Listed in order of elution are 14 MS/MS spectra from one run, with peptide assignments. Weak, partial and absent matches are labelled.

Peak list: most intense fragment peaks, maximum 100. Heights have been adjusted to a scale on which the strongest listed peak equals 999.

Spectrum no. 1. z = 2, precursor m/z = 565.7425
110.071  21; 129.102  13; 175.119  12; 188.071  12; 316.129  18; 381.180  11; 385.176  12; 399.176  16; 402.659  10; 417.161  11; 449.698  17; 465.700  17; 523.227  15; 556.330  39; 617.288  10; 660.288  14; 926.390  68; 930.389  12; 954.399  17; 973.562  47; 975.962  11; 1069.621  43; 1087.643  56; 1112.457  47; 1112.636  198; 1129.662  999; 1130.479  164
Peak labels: y7 930.389, y7^2+ 465.700, b5 523.227, b6 660.288, b7^2+ 399.176, b8 926.390, y2-H2O 316.129, precursor 1130.479, immonium H 110.071
Plausible peptides:
- AENHAHHEW	90%
Precursor mass error: +1.3 ppm
Source protein: Vacuolar protein sorting-associated protein 11 homolog (VPS11, Q9H270)

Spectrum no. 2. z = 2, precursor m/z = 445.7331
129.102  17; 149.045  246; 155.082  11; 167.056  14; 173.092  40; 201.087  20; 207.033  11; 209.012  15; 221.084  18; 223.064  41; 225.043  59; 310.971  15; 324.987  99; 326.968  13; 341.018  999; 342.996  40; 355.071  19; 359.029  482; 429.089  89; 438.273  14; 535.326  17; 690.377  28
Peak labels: y7 690.377, b2 201.087, a2 173.092
Plausible peptides:
- AESGATKNL	60%

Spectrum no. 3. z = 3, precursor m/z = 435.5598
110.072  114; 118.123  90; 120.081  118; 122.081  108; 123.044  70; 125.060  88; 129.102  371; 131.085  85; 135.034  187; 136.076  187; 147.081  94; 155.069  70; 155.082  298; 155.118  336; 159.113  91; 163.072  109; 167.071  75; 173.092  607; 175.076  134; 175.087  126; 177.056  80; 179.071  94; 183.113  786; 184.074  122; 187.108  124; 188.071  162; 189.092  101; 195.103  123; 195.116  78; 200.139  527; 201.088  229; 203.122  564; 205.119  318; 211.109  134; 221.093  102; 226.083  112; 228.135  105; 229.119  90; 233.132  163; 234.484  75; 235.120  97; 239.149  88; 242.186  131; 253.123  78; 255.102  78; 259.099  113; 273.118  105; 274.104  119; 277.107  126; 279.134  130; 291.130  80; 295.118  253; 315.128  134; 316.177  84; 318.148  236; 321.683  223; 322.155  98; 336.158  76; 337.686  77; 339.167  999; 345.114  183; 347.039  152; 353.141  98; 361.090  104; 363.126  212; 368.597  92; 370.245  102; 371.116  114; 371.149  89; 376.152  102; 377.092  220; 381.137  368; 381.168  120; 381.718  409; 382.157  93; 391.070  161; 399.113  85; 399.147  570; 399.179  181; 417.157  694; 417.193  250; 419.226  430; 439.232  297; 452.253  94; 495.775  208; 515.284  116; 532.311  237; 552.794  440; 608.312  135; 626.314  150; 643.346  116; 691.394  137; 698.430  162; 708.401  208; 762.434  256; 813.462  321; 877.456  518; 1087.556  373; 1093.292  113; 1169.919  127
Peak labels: y2 322.155, y5 691.394, y6 762.434, y6^2+ 381.718, y7 877.456, y7^2+ 439.232, y8^2+ 495.775, y9^2+ 552.794, b2 201.088, b3 315.128, y5-NH3^2+ 337.686, y6-CH4SO 698.430, y7-CH4SO 813.462, y9-NH3 1087.556, y10-H2O^2+ 608.312, a2 173.092
Plausible peptides:
- AENIDAQLKRM[+15.9949]	99%
Precursor mass error: +1.6 ppm
Source protein: Nuclear pore glycoprotein p62 (NUP62, P37198)

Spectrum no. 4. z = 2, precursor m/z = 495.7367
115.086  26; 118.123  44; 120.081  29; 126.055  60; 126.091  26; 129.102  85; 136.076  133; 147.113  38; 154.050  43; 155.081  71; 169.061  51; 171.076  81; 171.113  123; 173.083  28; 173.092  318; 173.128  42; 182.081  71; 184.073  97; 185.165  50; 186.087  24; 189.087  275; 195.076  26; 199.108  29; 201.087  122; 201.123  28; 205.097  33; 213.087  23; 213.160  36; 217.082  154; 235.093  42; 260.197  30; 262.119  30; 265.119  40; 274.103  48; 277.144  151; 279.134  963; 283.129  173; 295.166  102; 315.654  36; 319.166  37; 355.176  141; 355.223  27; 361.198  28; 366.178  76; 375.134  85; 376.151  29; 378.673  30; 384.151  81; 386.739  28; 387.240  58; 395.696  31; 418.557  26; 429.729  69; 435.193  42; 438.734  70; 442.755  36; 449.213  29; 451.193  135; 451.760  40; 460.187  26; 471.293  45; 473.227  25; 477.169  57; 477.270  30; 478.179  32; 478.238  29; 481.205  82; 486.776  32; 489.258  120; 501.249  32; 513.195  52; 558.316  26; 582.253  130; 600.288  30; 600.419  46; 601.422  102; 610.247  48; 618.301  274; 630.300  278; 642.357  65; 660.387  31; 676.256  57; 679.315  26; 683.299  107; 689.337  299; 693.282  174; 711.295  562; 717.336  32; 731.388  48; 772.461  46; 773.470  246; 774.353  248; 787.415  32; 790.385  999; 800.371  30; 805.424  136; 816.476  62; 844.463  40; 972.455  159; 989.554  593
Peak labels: y1 205.097, y2 262.119, y4 489.258, y5 618.301, y6 689.337, y7 790.385, y7^2+ 395.696, b2 201.087, y5-H2O 600.288, a2 173.092
Plausible peptides:
- AETAERAGW	99%
Precursor mass error: +2.2 ppm
Source protein: Interferon regulatory factor 7 (IRF7, Q92985)

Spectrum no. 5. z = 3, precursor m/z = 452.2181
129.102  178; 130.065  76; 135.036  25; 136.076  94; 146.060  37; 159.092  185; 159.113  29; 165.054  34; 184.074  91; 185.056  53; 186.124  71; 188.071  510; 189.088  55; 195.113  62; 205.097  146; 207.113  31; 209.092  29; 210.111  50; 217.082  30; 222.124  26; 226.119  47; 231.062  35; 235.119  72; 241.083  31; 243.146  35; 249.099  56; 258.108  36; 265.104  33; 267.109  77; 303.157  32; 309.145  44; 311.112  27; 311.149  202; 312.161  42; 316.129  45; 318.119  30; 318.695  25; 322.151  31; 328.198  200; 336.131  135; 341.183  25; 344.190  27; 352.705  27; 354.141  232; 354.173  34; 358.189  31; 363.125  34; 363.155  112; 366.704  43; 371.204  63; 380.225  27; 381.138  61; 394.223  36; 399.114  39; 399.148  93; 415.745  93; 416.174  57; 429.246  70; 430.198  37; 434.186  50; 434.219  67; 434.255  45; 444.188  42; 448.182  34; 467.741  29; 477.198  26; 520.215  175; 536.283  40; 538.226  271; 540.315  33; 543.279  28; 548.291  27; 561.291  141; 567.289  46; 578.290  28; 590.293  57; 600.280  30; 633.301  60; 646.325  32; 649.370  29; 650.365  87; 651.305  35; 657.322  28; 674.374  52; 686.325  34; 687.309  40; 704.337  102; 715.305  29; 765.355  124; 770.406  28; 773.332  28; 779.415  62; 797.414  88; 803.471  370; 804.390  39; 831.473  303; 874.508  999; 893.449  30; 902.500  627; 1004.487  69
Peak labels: y1 205.097, y4 590.293, y5 704.337, b2 217.082, b3 354.141, b5 538.226, b6 651.305, b7 765.355, b8 893.449, y2-H2O 316.129, y3-H2O 444.188, y5-H2O 686.325, y5-NH3 687.309, b3-H2O 336.131, b5-H2O 520.215, b6-H2O 633.301, b9-NH3 1004.487, a2 189.088, internal HPS 322.151, internal NKQ 371.204, internal PSINK 540.315, immonium W 159.092
Plausible peptides:
- SEHPSINKQEW	99%
Precursor mass error: +0.8 ppm
Source protein: snRNA-activating protein complex subunit 4 (SNAPC4, Q5SXM2)

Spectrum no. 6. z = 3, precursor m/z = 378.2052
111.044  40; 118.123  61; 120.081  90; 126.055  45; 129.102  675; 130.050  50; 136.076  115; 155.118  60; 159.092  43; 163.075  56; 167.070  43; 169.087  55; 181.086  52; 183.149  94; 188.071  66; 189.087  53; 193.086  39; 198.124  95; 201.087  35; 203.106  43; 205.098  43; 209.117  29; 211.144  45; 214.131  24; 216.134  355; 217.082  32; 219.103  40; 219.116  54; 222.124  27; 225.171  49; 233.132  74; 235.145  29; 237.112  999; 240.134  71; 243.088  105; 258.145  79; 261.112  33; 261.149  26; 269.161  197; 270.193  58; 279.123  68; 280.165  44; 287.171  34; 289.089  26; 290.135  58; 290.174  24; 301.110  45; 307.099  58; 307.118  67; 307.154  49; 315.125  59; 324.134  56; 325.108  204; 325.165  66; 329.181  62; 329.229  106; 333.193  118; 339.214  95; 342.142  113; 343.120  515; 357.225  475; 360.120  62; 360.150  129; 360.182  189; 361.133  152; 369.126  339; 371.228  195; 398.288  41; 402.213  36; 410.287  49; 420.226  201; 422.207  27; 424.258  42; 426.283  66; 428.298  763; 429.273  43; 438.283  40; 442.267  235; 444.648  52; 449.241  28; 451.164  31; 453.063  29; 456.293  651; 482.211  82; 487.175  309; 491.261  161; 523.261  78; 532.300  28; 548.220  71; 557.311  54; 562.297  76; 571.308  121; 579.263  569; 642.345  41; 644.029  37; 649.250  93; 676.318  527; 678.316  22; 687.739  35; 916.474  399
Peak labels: y1 205.098, y2 333.193, y3 420.226, y4 491.261, y5 562.297, b2 258.145, b3 371.228, b4 442.267, b5 571.308, b6 642.345, y3-H2O 402.213, b2-H2O 240.134, b4-H2O 424.258, immonium W 159.092
Plausible peptides:
- KELAEAASKW	90%
Precursor mass error: +1.2 ppm
Source protein: Periphilin-1 (PPHLN1, Q8NEY8)

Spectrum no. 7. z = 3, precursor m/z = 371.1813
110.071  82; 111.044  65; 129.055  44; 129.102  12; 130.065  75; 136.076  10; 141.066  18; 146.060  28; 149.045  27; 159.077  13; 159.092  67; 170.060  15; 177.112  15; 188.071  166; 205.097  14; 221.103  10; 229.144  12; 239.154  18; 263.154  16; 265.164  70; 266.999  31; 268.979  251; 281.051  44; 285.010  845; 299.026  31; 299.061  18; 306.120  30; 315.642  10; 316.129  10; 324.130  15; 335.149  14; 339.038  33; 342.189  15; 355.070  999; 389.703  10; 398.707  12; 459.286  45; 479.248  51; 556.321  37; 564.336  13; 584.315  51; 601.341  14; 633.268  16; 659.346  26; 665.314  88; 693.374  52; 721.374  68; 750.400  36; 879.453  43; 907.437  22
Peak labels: y1 205.097, b3 324.130, b6 665.314, b7^2+ 389.703, b8 907.437, y2-H2O 316.129, b3-H2O 306.120, a2 159.077, immonium H 110.071, immonium W 159.092
Plausible peptides:
- GEHGQRIEW	90%
Precursor mass error: +1.3 ppm
Source protein: 28S rRNA (uridine-N(3))-methyltransferase (SPOUT1, Q5T280)

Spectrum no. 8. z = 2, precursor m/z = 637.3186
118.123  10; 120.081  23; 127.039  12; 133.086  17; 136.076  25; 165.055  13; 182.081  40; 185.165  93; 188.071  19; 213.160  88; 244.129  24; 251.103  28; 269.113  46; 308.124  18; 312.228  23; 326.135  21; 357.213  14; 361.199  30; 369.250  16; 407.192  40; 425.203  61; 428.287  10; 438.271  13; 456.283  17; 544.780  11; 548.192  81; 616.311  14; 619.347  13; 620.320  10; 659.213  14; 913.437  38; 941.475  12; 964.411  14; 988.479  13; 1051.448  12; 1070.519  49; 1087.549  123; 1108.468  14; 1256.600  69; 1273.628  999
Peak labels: y2 361.199, y8 988.479, b8 913.437, precursor 1273.628
Plausible peptides:
- RESPNITDRW	60%

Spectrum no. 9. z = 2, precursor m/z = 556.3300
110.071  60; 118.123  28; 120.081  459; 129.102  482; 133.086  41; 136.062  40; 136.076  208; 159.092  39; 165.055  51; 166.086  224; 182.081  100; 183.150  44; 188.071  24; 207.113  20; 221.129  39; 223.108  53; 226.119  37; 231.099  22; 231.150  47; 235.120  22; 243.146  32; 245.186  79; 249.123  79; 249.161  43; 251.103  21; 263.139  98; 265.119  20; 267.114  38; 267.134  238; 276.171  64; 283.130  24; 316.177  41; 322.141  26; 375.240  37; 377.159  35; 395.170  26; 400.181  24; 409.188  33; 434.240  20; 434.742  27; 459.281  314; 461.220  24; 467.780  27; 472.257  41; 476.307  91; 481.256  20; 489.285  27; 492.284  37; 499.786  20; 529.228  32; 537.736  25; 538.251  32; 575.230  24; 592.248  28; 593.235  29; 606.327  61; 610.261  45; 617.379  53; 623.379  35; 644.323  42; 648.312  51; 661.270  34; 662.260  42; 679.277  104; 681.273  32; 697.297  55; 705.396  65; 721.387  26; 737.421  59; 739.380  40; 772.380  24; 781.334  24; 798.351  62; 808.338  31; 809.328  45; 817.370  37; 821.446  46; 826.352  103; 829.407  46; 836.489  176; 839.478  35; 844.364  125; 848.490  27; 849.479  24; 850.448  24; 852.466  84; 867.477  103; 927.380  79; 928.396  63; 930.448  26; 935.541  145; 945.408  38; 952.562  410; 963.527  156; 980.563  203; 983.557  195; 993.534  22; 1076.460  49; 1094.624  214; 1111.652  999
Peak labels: y2 245.186, y5 623.379, y6 737.421, y7 836.489, y8 983.557, y8^2+ 492.284, b2 276.171, b3 375.240, b4 489.285, b5 617.379, b7 867.477, b7^2+ 434.240, b8 980.563, b4-NH3 472.257, b7-NH3 850.448, b8-NH3 963.527, a7 839.478, a8 952.562, precursor 1111.652, immonium F 120.081, immonium Y 136.076
Plausible peptides:
- KFVNKSYLL	99%
Precursor mass error: +1.5 ppm
Source protein: Protein SHQ1 homolog (SHQ1, Q6PI26)

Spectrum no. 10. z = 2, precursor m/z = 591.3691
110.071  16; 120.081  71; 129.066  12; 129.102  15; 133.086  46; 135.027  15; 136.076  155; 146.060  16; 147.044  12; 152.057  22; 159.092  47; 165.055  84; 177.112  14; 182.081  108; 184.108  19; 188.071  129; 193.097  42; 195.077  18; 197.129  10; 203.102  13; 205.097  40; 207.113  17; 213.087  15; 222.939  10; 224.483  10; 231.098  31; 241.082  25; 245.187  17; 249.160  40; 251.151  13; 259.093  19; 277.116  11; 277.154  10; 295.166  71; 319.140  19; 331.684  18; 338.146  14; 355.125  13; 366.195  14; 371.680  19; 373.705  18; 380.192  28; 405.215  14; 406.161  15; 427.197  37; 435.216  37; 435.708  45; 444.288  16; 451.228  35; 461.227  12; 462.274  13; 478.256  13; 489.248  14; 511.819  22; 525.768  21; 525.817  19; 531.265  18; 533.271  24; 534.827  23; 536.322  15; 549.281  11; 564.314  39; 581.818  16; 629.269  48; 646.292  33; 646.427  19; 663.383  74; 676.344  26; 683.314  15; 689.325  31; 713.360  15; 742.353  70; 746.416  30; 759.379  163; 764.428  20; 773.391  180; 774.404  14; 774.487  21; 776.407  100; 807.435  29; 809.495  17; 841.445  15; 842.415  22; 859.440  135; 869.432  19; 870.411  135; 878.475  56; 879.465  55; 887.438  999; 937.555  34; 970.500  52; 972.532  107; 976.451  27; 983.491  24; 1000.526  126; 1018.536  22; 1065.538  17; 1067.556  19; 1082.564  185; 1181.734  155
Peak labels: y2 245.187, b3 405.215, b6 774.487, b7 937.555, b8^2+ 525.817, precursor 1181.734, immonium Y 136.076
Plausible peptides:
- QYIKKLYIL	80%
Likely interfering peptide: NPYRDLQIY (2+, m/z 591.30): y1 182.081, y2 295.166, b4 531.265, b6 759.379, y6 807.435, b7 887.438, y7 970.500, b8 1000.526, y8 1067.556

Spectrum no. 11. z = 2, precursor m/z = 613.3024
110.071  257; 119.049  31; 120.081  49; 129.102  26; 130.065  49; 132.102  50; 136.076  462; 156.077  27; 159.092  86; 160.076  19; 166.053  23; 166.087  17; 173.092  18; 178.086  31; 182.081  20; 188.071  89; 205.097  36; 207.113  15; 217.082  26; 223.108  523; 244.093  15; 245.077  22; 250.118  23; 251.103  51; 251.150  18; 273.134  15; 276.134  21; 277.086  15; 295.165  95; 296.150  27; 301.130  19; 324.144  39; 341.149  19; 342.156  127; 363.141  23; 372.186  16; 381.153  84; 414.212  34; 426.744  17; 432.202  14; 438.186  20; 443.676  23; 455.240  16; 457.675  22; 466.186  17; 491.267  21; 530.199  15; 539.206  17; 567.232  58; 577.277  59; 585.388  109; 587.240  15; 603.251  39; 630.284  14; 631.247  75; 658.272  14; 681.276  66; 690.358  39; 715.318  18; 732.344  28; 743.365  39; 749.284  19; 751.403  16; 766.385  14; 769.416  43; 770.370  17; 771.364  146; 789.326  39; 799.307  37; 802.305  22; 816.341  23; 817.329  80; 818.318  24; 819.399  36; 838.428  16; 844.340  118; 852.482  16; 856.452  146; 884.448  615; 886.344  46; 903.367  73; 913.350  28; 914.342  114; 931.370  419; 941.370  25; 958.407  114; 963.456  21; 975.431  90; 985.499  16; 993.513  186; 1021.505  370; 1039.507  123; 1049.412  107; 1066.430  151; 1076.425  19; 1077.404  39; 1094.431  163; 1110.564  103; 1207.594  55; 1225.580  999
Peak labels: y1 205.097, y2 342.156, y3 455.240, y7 852.482, y7^2+ 426.744, y8^2+ 491.267, y9 1110.564, b2 245.077, b5 587.240, b6 658.272, b7 771.364, b8 884.448, b9 1021.505, y2-H2O 324.144, a2 217.082, a6 630.284, a7 743.365, a8 856.452, a9 993.513, internal EGRA 414.212, immonium H 110.071, immonium W 159.092
Plausible peptides:
- DEEGRALLHW	99%
Precursor mass error: +1.2 ppm
Source protein: Acyl-CoA-binding domain-containing protein 6 (ACBD6, Q9BR61)
Likely interfering peptide: SYNEHWNYL (2+, m/z 613.27): y1 132.102, b2 251.103, y2 295.165, b5 631.247, y5 732.344, b6 817.329, b7 931.370, y7 975.431, b8 1094.431

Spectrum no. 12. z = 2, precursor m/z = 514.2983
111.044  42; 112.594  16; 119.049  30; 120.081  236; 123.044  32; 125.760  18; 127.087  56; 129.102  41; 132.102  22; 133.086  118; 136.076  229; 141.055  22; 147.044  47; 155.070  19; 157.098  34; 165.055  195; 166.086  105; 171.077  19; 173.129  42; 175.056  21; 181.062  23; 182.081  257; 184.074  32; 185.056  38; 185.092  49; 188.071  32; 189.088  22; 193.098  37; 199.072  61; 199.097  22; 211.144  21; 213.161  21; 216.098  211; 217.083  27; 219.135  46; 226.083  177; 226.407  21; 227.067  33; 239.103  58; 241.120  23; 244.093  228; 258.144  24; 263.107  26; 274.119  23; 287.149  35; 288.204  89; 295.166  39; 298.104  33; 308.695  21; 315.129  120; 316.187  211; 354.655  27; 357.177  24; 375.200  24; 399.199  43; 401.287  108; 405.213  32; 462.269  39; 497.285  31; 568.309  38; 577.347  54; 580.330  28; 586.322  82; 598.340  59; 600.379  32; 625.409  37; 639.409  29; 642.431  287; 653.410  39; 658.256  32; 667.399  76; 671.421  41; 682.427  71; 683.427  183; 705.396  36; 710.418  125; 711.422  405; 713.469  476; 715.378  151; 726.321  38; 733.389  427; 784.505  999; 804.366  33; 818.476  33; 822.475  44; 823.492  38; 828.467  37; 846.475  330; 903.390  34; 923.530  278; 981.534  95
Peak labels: y1 132.102, y2 288.204, y3 401.287, y5 642.431, y6 713.469, y7 784.505, b2 244.093, b3 315.129, y5-NH3 625.409, b2-H2O 226.083, b2-NH3 227.067, b3-NH3 298.104, a2 216.098
Plausible peptides:
- NEAAQILRL	99%
Precursor mass error: -0.1 ppm
Source protein: RNA transcription, translation and transport factor protein (RTRAF, Q9Y224)

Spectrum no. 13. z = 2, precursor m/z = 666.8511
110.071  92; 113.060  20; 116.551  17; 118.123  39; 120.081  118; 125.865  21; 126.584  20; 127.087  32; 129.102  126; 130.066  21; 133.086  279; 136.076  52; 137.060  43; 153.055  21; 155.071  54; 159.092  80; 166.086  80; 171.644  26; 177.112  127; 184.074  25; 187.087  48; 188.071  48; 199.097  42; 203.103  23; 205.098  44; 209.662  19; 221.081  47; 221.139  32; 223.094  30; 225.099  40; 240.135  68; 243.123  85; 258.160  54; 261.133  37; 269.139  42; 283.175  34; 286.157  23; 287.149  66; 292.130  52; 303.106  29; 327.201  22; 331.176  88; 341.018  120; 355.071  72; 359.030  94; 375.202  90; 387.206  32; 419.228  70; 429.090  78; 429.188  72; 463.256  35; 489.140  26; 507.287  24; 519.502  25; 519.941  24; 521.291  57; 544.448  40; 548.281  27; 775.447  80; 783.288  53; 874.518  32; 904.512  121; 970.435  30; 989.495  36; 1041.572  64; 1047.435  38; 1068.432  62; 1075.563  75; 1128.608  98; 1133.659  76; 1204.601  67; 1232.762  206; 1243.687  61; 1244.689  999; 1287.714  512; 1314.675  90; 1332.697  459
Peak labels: y1 205.098, y2 292.130, y3 429.188, y9 1075.563, y10 1204.601, b8 904.512, b9 1041.572, b9^2+ 521.291, b10 1128.608, y1-H2O 187.087, b2-H2O 240.135, b3-H2O 387.206, precursor 1332.697, immonium H 110.071, immonium F 120.081, immonium W 159.092
Plausible peptides:
- KEFSLSIVHSW	99%
Precursor mass error: +0.2 ppm
Source protein: Peroxisomal ATPase PEX1 (PEX1, O43933)

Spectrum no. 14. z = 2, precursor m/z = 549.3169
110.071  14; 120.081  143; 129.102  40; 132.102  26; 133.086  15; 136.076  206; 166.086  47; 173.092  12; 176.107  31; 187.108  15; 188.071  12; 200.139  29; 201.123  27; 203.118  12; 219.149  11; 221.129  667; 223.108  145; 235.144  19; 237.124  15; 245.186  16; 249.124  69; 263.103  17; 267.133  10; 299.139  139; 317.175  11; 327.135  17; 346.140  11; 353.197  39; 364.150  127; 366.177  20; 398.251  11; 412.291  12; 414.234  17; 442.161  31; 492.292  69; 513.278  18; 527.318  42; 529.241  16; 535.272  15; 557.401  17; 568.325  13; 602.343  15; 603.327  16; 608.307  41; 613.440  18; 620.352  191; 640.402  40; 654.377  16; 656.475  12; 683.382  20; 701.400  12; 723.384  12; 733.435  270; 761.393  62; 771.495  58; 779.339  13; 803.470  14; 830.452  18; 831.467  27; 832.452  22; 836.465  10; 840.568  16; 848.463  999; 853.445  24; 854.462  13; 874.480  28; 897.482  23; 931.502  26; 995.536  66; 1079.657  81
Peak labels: y1 132.102, y2 245.186, y5 557.401, y6 656.475, y7 771.495, b2 327.135, b3 442.161, b7 853.445, a2 299.139, immonium Y 136.076
Plausible peptides:
- YYDVAKILI	90%
Precursor mass error: +2.2 ppm
Source protein: Ankyrin repeat domain-containing protein 12 (ANKRD12, Q6UB98)
Likely interfering peptide: TFDLQRIGF (2+, m/z 548.79): y1 166.086, y2 223.108, b2 249.124, b3 364.150, y4 492.292, y5 620.352, y6 733.435, b6 761.393, y7 848.463, b7 874.480, b8 931.502, y8 995.536

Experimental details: Material from Homo sapiens was analysed. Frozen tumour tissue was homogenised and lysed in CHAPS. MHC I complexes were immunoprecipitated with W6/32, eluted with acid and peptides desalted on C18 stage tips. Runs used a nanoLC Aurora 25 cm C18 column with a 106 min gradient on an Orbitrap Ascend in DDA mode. Sample details: material: primary tumor tissue (sigmoid colon); clinical group: colon adenocarcinoma; extract: HLA class I peptides (W6/32 immunoprecipitation). Sample preparation did not include digestion with a protease. Mass spectrometer used: Orbitrap Ascend.